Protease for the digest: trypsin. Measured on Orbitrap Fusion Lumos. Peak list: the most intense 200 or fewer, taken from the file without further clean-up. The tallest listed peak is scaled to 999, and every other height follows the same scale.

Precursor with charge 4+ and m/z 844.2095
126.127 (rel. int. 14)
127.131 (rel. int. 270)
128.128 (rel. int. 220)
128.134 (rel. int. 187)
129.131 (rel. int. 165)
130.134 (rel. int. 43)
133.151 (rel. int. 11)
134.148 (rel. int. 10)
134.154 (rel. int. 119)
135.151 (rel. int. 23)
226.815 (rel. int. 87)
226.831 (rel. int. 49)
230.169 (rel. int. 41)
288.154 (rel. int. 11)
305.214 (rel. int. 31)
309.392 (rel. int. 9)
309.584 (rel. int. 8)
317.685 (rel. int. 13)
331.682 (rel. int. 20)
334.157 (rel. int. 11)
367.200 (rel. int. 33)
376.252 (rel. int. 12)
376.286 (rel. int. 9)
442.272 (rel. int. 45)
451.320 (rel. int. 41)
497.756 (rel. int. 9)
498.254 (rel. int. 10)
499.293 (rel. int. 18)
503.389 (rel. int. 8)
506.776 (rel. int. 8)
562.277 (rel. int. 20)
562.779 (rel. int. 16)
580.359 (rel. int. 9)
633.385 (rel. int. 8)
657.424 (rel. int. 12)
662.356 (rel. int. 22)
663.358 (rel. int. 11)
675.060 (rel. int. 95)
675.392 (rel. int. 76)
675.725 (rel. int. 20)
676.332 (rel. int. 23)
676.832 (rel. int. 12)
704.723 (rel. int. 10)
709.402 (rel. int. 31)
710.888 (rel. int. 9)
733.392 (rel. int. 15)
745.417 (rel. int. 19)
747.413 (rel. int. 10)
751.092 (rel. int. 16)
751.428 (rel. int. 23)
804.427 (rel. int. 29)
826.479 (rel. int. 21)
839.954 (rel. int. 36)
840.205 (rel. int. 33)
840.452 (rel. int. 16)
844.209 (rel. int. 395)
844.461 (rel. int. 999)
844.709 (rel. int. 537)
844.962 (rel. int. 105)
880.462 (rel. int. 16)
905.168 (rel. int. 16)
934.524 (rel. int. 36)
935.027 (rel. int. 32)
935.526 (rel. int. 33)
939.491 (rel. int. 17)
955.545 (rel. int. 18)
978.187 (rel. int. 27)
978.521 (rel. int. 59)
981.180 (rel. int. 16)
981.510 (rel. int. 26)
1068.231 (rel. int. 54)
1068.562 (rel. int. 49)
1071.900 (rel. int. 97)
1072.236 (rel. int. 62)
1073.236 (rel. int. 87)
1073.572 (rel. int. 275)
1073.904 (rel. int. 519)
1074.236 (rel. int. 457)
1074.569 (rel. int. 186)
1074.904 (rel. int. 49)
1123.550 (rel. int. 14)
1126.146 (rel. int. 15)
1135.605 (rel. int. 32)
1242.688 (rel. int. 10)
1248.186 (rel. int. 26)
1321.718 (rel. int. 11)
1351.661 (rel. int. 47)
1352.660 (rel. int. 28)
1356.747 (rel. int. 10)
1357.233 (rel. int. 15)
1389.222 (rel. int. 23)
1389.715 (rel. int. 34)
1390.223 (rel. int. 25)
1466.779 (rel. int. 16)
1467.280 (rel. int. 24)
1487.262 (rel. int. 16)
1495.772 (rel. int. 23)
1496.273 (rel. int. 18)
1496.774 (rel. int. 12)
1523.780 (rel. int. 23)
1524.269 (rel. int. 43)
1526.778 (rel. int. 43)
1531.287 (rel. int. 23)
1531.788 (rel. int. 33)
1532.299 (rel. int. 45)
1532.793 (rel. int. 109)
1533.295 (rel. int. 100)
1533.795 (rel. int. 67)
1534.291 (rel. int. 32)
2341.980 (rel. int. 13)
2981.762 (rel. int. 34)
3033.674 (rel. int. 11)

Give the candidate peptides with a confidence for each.
- (+304.21)-HGYAFNELDLGK(+304.21)REPVTEEEK(+304.21) 0.99

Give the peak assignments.
126.127 [reporter] | 127.131 [reporter] | 128.128 [reporter] | 128.134 [reporter] | 129.131 [reporter] | 130.134 [reporter] | 133.151 [reporter] | 134.148 [reporter] | 134.154 [reporter] | 135.151 [reporter] | 305.214 [cleaved tag] | 331.682 [b3++] | 367.200 [b4++] | 442.272 [b1+] | 451.320 [y1+] | 497.756 [b6++] | 498.254 [b6++ M+1] | 499.293 [b2+] | 562.277 [b7++] | 562.779 [b7++ M+1] | 580.359 [y2+] | 662.356 [b3+] | 663.358 [b3+ M+1] | 675.060 [y12+++] | 675.392 [y12+++ M+1] | 675.725 [y12+++ M+2] | 676.332 [b9++] | 676.832 [b9++ M+1] | 709.402 [y3+] | 710.888 [y9++] | 733.392 [b4+] | 751.092 [y14+++] | 751.428 [y14+++ M+1] | 839.954 [precursor-NH3++++] | 840.205 [precursor-NH3++++ M+1] | 840.452 [precursor-NH3++++ M+2] | 844.209 [precursor++++] | 844.461 [precursor++++ M+1] | 844.709 [precursor++++ M+2] | 844.962 [precursor++++ M+3] | 880.462 [b5+] | 939.491 [y5+] | 955.545 [y11++] | 978.187 [y20+++] | 978.521 [y20+++ M+1] | 1123.550 [b7+] | 1126.146 [y14++] | 1135.605 [y7+] | 1351.661 [b9+] | 1352.660 [b9+ M+1] | 1356.747 [y18++] | 1389.222 [b19-NH3++] | 1389.715 [b19-NH3++ M+1] | 1390.223 [b19-NH3++ M+2] | 1466.779 [y20++] | 1467.280 [y20++ M+1]

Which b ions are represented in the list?
b1, b2, b3, b4, b5, b6, b7 and b9.

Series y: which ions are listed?
y1, y2, y3, y5, y7, y9, y11, y12, y14, y18 and y20.